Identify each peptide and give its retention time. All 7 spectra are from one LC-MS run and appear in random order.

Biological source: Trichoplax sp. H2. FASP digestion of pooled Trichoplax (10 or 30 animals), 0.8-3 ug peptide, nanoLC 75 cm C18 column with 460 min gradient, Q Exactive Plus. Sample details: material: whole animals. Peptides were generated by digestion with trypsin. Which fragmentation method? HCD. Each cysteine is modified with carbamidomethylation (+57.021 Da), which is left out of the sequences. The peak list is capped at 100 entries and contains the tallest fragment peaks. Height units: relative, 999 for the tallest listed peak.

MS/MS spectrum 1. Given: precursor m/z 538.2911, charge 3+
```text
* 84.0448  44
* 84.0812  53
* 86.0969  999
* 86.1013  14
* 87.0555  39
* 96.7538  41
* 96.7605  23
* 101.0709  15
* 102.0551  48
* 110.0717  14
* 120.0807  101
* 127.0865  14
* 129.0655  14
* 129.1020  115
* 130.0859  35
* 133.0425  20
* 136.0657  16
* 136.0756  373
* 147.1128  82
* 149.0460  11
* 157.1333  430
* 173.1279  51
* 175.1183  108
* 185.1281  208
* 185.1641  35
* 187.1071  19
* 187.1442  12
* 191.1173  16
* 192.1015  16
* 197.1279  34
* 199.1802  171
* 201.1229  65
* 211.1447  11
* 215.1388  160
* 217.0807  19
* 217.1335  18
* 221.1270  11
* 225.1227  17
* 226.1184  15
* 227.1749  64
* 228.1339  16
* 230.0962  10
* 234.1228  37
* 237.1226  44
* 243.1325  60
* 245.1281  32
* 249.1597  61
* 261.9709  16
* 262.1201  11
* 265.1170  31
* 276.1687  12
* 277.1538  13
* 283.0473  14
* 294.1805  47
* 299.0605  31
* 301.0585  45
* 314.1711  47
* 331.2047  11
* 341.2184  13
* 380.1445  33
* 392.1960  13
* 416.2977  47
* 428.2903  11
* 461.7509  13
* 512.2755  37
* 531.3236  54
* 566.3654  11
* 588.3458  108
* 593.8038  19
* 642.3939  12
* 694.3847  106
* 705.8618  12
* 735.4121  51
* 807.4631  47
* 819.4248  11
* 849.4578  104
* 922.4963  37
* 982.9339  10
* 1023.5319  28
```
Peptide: ALELYTDIYDIKR
Probability: 0.99
Peak assignments: y1 (175.1183), y3 (416.2977), y4 (531.3236), y5 (694.3847), y6 (807.4631), y7 (922.4963), y7^2+ (461.7509), y8 (1023.5319), y8^2+ (512.2755), y9^2+ (593.8038), b2 (185.1281), b3 (314.1711), y11-H2O^2+ (705.8618), a2 (157.1333), internal LE-CO (215.1388), internal TD (217.0807), internal LE-H2O (225.1227), internal YT-CO (237.1226), internal LE (243.1325), internal LY-CO (249.1597), internal YT (265.1170), internal LY (277.1538), internal YTD (380.1445), imm(E-H2O) (84.0448), imm(K-NH3) (84.0812), imm(L/I) (86.0969), imm(E) (102.0551), imm(Y) (136.0756)
Eluted at 218.4 min

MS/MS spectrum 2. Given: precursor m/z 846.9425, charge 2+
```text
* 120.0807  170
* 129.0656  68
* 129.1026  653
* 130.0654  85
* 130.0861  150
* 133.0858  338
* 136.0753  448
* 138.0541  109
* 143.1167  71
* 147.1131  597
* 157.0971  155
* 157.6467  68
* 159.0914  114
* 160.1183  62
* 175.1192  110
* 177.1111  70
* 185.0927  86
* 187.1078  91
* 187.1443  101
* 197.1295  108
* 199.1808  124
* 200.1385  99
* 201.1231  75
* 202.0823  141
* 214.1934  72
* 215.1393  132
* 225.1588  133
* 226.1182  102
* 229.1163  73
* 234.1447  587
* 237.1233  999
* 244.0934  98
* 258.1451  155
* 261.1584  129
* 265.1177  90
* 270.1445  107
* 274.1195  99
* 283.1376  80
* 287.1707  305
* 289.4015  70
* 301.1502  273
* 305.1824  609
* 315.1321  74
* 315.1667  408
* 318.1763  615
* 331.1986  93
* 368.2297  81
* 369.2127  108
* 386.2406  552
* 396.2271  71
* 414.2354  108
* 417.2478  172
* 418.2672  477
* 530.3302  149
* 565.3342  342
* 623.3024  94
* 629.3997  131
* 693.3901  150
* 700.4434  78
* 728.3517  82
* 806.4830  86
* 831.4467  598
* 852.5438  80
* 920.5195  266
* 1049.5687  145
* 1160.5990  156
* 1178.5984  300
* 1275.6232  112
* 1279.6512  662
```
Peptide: VGSGLTEENLQFLASK
Probability: 0.99
Peak assignments: y1 (147.1131), y2 (234.1447), y3 (305.1824), y4 (418.2672), y5 (565.3342), y6 (693.3901), y7 (806.4830), y8 (920.5195), y9 (1049.5687), y10 (1178.5984), y11 (1279.6512), b2 (157.0971), b4 (301.1502), b5 (414.2354), b12 (1275.6232), y1-NH3 (130.0861), y3-H2O (287.1707), y10-H2O (1160.5990), b3-H2O (226.1182), b4-H2O (283.1376), b5-H2O (396.2271), a2 (129.1026), a5 (386.2406), internal LT-CO (187.1443), internal LT-H2O (197.1295), internal GSG (202.0823), internal LT (215.1393), internal EN (244.0934), internal SGL (258.1451), internal FL (261.1584), internal GSGL (315.1667), imm(F) (120.0807)
Eluted at 225.6 min

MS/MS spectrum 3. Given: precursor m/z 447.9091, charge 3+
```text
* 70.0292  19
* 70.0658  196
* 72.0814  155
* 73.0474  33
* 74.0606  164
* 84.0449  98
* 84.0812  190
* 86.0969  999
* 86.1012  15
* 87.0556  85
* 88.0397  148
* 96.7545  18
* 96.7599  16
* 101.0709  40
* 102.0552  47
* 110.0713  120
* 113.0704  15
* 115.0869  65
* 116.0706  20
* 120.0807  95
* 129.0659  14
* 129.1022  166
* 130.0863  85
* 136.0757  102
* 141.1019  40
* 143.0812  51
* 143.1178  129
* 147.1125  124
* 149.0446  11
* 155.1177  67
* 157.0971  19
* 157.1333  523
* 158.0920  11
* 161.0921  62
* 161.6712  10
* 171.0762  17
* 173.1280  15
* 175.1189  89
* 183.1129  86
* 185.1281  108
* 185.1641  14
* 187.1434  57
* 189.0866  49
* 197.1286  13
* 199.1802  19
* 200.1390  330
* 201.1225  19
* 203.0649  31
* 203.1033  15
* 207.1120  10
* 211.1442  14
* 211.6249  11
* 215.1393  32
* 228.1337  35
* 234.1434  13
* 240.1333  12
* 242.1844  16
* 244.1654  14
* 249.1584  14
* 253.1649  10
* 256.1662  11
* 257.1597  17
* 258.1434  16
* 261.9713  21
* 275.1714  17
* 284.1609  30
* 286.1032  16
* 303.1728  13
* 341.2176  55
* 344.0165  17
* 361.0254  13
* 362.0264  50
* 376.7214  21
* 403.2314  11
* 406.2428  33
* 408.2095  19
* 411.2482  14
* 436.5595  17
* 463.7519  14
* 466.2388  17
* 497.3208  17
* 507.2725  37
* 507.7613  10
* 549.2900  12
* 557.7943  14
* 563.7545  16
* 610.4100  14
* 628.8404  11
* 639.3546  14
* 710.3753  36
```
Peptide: NLTSDSNIRPPK
Probability: 0.99
Peak assignments: y1 (147.1125), y1^2+ (74.0606), y2 (244.1654), y3 (341.2176), y4 (497.3208), y5 (610.4100), y7^2+ (406.2428), y8^2+ (463.7519), y9^2+ (507.2725), y10^2+ (557.7943), b2 (228.1337), y1-H2O (129.1022), y1-NH3 (130.0863), a1 (87.0556), a2 (200.1390), internal TS-CO (161.0921), internal TS-H2O (171.0762), internal LT-CO (187.1434), internal TS (189.0866), internal LT-H2O (197.1286), internal SD (203.0649), internal LT (215.1393), imm(P) (70.0658), imm(K-NH3) (84.0812), imm(L/I) (86.0969), imm(D) (88.0397)
Eluted at 68.2 min

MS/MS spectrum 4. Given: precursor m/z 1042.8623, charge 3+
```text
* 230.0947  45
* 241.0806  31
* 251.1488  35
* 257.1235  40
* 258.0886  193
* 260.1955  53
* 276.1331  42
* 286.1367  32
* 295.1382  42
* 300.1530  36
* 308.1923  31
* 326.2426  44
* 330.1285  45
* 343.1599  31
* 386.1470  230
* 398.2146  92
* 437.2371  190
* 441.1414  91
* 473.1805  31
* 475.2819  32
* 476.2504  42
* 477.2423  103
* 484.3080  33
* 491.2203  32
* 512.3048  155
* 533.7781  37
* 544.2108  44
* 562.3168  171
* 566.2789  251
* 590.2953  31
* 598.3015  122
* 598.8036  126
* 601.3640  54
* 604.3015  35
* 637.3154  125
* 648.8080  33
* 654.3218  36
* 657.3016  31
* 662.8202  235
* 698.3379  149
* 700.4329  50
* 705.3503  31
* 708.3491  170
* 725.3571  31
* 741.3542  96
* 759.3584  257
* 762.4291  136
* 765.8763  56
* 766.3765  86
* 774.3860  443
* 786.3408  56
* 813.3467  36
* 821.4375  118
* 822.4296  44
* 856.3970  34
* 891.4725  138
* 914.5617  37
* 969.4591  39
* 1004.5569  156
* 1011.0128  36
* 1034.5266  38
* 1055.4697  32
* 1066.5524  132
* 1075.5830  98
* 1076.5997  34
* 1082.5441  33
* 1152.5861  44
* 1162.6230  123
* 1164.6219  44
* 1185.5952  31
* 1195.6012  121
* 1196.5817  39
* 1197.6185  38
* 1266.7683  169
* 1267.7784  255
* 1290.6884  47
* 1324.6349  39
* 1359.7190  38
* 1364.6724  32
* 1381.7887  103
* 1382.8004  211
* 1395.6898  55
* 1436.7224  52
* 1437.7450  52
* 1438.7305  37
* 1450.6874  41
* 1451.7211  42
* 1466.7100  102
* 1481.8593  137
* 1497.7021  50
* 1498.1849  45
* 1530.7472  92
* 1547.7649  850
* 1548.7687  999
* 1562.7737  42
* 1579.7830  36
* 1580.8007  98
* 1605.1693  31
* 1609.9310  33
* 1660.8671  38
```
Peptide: VLLGESCPPLEEAAIPCQSALESISNTLK
Probability: 0.99
Peak assignments: y2 (260.1955), y4 (475.2819), y5 (562.3168), y7 (762.4291), y8 (891.4725), y9 (1004.5569), y10 (1075.5830), y11 (1162.6230), y12 (1290.6884), y14 (1547.7649), y14^2+ (774.3860), y15 (1660.8671), b3 (326.2426), b5 (512.3048), b7 (759.3584), b10 (1066.5524), b11 (1195.6012), b12 (1324.6349), b13 (1395.6898), b14 (1466.7100), b15 (1579.7830), y8-H2O^2+ (437.2371), y14-NH3 (1530.7472), y14-NH3^2+ (765.8763), b7-H2O (741.3542), a5 (484.3080), internal LGE (300.1530), internal PPL (308.1923), internal EEA (330.1285), internal PCQ (386.1470), internal PCQS (473.1805), internal PPLEE (566.2789), internal PPLEEA (637.3154), internal PCQSAL (657.3016), y14-NH3^2+ isotope (766.3765), y14 isotope (1548.7687)
Eluted at 400.0 min

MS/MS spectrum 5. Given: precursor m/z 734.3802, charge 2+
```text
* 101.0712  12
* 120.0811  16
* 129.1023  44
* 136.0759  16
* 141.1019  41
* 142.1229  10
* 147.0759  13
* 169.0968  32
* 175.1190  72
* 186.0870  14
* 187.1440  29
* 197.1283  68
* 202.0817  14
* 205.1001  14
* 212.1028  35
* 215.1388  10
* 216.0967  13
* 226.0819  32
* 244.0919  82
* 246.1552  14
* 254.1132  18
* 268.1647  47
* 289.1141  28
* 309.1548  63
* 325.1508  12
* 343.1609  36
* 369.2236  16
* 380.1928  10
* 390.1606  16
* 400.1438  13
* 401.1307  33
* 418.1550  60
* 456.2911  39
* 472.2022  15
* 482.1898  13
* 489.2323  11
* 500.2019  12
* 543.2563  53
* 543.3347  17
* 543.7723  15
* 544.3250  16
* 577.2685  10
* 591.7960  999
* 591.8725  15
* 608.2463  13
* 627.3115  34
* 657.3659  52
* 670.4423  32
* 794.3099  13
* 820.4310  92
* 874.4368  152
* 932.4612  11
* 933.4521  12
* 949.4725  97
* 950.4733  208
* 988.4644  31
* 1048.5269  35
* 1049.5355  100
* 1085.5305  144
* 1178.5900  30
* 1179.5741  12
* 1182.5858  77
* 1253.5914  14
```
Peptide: ITAPPNPSLNSNSR
Probability: 0.99
Peak assignments: y1 (175.1190), y5 (577.2685), y8 (874.4368), y10 (1085.5305), y11 (1182.5858), y11^2+ (591.7960), y12^2+ (627.3115), b2 (215.1388), y7-H2O^2+ (380.1928), b2-H2O (197.1283), b3-H2O (268.1647), a2 (187.1440), internal AP-CO (141.1019), internal AP (169.0968), internal NS (202.0817), internal PN (212.1028), internal PPN (309.1548)
Probable co-eluting peptide: SSNEVEYNSPIAR, 2+, precursor 733.35. Ions: y2 (246.1552), b3 (289.1141), b4 (418.1550), y4 (456.2911), y6 (657.3659), y7 (820.4310), y8 (949.4725)
Eluted at 103.3 min

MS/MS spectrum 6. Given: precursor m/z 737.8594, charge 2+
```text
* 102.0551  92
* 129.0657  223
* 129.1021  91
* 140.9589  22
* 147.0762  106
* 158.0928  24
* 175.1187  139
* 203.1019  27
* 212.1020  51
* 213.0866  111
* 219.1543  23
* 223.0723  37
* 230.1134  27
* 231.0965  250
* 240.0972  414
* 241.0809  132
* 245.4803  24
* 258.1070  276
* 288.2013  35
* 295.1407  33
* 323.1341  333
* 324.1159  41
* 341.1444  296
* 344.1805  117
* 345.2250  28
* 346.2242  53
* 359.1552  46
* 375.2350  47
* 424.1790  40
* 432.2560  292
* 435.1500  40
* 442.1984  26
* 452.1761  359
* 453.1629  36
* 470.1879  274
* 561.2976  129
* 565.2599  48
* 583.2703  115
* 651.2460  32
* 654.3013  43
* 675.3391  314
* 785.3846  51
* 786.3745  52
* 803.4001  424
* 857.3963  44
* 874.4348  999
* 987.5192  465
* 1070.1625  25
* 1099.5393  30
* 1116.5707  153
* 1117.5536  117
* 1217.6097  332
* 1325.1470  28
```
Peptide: EQTELAQNEGSLR
Probability: 0.99
Peak assignments: y1 (175.1187), y2 (288.2013), y3 (375.2350), y4 (432.2560), y5 (561.2976), y6 (675.3391), y7 (803.4001), y8 (874.4348), y9 (987.5192), y10 (1116.5707), y11 (1217.6097), b2 (258.1070), b3 (359.1552), y1-NH3 (158.0928), y7-H2O (785.3846), y7-NH3 (786.3745), y10-NH3 (1099.5393), b2-H2O (240.0972), b2-NH3 (241.0809), b3-H2O (341.1444), b4-H2O (470.1879), b5-H2O (583.2703), b6-H2O (654.3013), a1 (102.0551), a2 (230.1134), internal TE-CO (203.1019), internal TE-H2O (213.0866), internal TE (231.0965), internal TEL (344.1805)
Eluted at 83.8 min

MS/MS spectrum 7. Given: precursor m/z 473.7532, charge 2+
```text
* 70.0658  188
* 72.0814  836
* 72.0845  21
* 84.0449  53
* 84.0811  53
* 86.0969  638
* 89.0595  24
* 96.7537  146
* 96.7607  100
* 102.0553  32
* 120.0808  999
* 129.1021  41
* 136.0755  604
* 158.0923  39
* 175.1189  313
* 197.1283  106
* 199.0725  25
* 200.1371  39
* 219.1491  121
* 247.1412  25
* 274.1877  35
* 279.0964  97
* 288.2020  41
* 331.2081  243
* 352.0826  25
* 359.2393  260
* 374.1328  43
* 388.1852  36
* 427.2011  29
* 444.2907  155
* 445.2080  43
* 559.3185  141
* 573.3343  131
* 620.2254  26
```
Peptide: (-17.03)-QLYDLGVR
Probability: 0.99
Peak assignments: y1 (175.1189), y2 (274.1877), y3 (331.2081), y4 (444.2907), y5 (559.3185), b3 (388.1852), y1-NH3 (158.0923), a1 (84.0449), a2 (197.1283), internal YD (279.0964), imm(V) (72.0814), imm(L/I) (86.0969), imm(Y) (136.0755)
Eluted at 249.1 min